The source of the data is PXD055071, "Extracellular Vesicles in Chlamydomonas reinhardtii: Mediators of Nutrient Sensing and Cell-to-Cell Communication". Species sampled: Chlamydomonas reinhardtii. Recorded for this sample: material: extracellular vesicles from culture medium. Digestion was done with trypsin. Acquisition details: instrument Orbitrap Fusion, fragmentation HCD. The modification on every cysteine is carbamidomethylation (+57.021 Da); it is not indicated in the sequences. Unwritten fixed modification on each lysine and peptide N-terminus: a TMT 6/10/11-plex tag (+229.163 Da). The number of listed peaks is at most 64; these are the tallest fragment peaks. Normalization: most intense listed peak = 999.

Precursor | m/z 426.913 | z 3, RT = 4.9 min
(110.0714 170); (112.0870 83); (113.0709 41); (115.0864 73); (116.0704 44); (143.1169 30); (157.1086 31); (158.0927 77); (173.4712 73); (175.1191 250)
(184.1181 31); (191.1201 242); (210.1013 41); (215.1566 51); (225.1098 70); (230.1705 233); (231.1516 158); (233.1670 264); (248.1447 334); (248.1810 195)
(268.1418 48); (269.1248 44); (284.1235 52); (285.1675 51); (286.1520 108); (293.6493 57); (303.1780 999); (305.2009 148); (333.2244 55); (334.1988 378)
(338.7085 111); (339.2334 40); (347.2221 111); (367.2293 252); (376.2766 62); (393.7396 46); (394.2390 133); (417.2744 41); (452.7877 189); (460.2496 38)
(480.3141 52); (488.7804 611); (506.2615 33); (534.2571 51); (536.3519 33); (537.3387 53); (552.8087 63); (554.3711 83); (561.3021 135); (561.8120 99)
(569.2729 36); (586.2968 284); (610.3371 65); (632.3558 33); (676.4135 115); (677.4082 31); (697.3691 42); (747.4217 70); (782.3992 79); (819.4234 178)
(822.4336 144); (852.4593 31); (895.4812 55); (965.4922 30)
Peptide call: HLGRPADQR 0.99
Chemical formula: C51[13C]4H92N19[15N]O15
Calculated mass: 1277.7156 Da
Cleavages seen: 6 of 8
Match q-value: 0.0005
Protein match: Large ribosomal subunit protein bL17c (CHLRE_02g108850v5, A8I3M4)
Taxon: Chlamydomonas reinhardtii
Precursor neutral mass: 1277.717 Da
Order taken from the database: P5-D7
Peak annotations: y2 = 303.1780, b7++ = 488.7804, y5 = 586.2968, b1 = 367.2293, y1 = 175.1191, whole tag = 230.1705, Imm-H = 110.0714, b4-NH3 = 676.4135, b4-NH3++ = 338.7085, b4++ = 347.2221, y2-NH3 = 286.1520, Imm-R-NH3 = 112.0870, y1-NH3 = 158.0927, b8++ = 552.8087, y5++ = 293.6493, y8-NH3 = 895.4812, b3 = 537.3387, b2 = 480.3141, internal PAD = 284.1235, y2-H2O = 285.1675, a1 = 339.2334, y5-NH3 = 569.2729, b1++ = 184.1181, y1-H2O = 157.1086